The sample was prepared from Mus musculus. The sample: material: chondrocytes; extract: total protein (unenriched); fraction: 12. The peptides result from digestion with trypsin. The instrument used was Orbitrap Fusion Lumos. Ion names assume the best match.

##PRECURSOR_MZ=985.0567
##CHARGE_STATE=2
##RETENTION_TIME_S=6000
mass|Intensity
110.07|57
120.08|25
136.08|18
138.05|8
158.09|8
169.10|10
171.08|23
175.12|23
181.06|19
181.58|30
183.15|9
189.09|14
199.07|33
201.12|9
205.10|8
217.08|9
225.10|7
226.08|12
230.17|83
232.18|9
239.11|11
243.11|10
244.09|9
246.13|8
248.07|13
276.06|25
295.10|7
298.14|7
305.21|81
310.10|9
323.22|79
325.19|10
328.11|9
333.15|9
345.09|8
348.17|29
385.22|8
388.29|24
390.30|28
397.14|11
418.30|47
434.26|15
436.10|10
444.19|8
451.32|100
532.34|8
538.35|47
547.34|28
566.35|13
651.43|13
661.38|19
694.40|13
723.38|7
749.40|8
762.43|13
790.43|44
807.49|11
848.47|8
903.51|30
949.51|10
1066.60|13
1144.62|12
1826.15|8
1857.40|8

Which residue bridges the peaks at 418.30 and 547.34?
Observed 129.04, residue mass 129.04, matched to glutamate (E).

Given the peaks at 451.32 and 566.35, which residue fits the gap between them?
A residue mass of 115.03, that of aspartate (D), matches the observed gap of 115.03.

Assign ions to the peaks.
451.32 -> y1 +K[TMTpro], 566.35 -> y2 +D, 694.40 -> y3 +Q, 807.49 -> y4 +L, 1066.60 -> y7 +STA, 418.30 -> b1 +[TMTpro]-L, 547.34 -> b2 +E, 661.38 -> b3 +N, 790.43 -> b4 +E, 903.51 -> b5 +L, 1144.62 -> b8-H2O, 390.30 -> a1, 762.43 -> a4, 305.21 -> tag ion

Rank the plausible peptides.
[TMTpro]-LENELSTALQDK[TMTpro]
How sure: firm, 99%

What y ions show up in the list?
y1, y2, y3, y4 and y7.

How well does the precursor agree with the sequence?
The calculated m/z is 985.0585, so the error is -1.8 ppm.